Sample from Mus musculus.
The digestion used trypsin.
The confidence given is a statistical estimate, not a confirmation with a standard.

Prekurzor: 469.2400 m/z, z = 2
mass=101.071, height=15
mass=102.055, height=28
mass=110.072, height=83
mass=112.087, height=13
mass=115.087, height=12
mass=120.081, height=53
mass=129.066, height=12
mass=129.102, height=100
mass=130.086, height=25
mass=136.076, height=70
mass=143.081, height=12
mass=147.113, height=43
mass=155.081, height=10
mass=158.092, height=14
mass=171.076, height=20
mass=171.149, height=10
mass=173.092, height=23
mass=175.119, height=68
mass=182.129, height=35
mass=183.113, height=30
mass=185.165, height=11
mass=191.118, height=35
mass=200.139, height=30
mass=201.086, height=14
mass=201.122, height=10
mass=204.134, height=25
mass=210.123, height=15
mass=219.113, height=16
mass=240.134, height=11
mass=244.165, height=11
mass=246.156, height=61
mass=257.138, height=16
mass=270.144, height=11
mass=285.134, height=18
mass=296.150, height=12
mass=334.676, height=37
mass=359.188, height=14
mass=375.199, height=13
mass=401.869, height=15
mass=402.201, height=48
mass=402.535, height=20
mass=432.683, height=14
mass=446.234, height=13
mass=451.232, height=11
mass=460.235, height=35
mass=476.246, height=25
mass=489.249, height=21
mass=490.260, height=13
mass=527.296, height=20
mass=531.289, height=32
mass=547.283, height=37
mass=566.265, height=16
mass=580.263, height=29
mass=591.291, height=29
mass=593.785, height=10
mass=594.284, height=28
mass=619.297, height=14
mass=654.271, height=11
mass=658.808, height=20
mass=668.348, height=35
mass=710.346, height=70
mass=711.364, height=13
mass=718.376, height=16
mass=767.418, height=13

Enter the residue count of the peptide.
Number of residues: 8.

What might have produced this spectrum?
QVYATEAR
Confidence: 99%
Next best: none found

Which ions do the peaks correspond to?
101.071: a1
102.055: imm(E)
112.087: imm(R-NH3)
136.076: imm(Y)
158.092: y1-NH3
175.119: y1
200.139: a2
210.123: b2-H2O
246.156: y2
375.199: y3
460.235: precursor-H2O++
476.246: y4
547.283: y5
710.346: y6

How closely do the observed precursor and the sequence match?
Calculated m/z 469.2405 implies an error of -1.1 ppm.

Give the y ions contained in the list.
y1, y2, y3, y4, y5 and y6.

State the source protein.
Multiple epidermal growth factor-like domains protein 6 (Megf6, Q80V70), residues 94 to 101.

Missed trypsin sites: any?
No, none.